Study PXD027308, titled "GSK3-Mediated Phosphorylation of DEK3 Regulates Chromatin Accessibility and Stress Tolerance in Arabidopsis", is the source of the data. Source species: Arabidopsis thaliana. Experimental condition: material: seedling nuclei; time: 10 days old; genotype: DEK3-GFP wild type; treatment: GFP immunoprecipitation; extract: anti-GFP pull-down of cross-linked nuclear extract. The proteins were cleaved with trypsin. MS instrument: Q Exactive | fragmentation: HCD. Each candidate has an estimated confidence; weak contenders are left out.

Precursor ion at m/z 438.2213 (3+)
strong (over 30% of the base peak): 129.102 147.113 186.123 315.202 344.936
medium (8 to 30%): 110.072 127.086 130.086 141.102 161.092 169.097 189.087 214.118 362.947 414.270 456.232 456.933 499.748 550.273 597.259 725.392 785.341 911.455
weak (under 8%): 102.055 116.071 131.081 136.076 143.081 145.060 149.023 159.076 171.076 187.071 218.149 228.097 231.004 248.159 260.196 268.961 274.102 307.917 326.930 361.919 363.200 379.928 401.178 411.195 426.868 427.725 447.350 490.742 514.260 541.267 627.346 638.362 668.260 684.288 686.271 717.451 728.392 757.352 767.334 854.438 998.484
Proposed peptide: NVTSGESSHVPAK (99%)
Modified residues: none
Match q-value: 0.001
Order not fixed by the main ion series: N1-V2, S8-H9
Ions assigned: imm. E = 102.055 | imm. H = 110.072 | y1-H2O = 129.102 | y1-NH3 = 130.086 | internal-PA-CO = 141.102 | internal-SG = 145.060 | y1 = 147.113 | internal-GE-CO = 159.076 | internal-TS-CO = 161.092 | internal-PA = 169.097 | internal-TS-H2O = 171.076 | a2 = 186.123 | internal-GE = 187.071 | internal-TS = 189.087 | b2 = 214.118 | y2 = 218.149 | internal-SGE = 274.102 | y3 = 315.202 | y7++ = 363.200 | internal-SSHV = 411.195 | y4 = 414.270 | y8++ = 427.725 | y9++ = 456.232 | y10-H2O++ = 490.742 | y10++ = 499.748 | y11-H2O++ = 541.267 | y11++ = 550.273 | y6 = 638.362 | y7 = 725.392 | y8 = 854.438 | y9 = 911.455 | y10 = 998.484